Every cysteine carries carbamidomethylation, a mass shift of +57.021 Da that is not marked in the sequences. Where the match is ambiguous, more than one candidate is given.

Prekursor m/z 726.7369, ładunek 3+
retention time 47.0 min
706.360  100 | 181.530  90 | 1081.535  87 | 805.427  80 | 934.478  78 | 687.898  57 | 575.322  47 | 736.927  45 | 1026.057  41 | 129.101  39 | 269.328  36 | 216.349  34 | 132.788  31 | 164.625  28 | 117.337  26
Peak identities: y5 = 575.322 | y6 = 706.360 | y7 = 805.427 | y8 = 934.478 | y9 = 1081.535 | b13(2+) = 736.927
Top hit: KNGIIKTDKVFEVMLATDR
Match probability: 90%
Runners-up: nothing close
Molecular formula: C96H164N26O29S | Monoisotopic mass: 2177.1878 Da | Mass error: +0.5 ppm | Intensity explained: 53% | Bonds covered: 5 of 18 | Protein: Protein-L-isoaspartate(D-aspartate) O-methyltransferase (PCMT1, P22061)

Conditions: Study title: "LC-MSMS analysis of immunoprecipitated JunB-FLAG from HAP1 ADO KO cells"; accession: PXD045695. The sample was taken from Homo sapiens. Recorded for this sample: strain: HAP1; material: cells; genotype: ADO knockout, transfected with JUNB-FLAG plasmid; health: chronic myelogenous leukemia derived cell line; treatment: non-targeting control siRNA; dose: 25 nM siRNA; medium: IMDM; extract: JUNB-FLAG immunoprecipitation (Flag-Trap), Arg-C digest. Acquisition details: instrument Orbitrap Eclipse, fragmentation HCD.